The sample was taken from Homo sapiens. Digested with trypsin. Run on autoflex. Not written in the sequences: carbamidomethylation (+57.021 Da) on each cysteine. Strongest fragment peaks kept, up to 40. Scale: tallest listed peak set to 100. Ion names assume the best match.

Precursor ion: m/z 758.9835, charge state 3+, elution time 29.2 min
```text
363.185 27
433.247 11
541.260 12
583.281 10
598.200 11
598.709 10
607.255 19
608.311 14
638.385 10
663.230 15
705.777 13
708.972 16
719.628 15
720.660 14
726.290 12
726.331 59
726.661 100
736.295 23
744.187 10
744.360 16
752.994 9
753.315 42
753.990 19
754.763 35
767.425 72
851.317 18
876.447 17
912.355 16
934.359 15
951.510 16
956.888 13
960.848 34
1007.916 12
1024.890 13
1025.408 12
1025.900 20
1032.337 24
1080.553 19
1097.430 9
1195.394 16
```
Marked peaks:
  363.185 y3 +TKD
  607.255 y5 +ED
  736.295 y6 +E
  851.317 y7 +D
  1032.337 y8 +T[Phospho]
  1195.394 y9 +Y
  598.200 y9 2+
  754.763 y12 2+ +PSE
  960.848 y16 2+
  1024.890 y17 2+ +K
  638.385 b6
  767.425 b7 +E
  951.510 b9 +PS
  1080.553 b10 +E
  956.888 b16 2+
  934.359 y8-H3PO4
  1097.430 y9-H3PO4
  705.777 y12-H3PO4 2+
  726.331 precursor-H3PO4 3+
  752.994 precursor-H2O 3+
  753.315 precursor-NH3 3+
  726.661 precursor-H3PO4 3+ iso1
Proposed sequence: LLKPGEEPSEYT[Phospho]DEEDTKD
P(correct): 0.99
Alternative assignments: none found
Mods: phosphorylation on T12
Share of listed intensity explained: 70%
Protein: Membrane-associated progesterone receptor component 2 (PGRMC2, O15173)
Taxon: Homo sapiens
Termini: one end was not made by the enzyme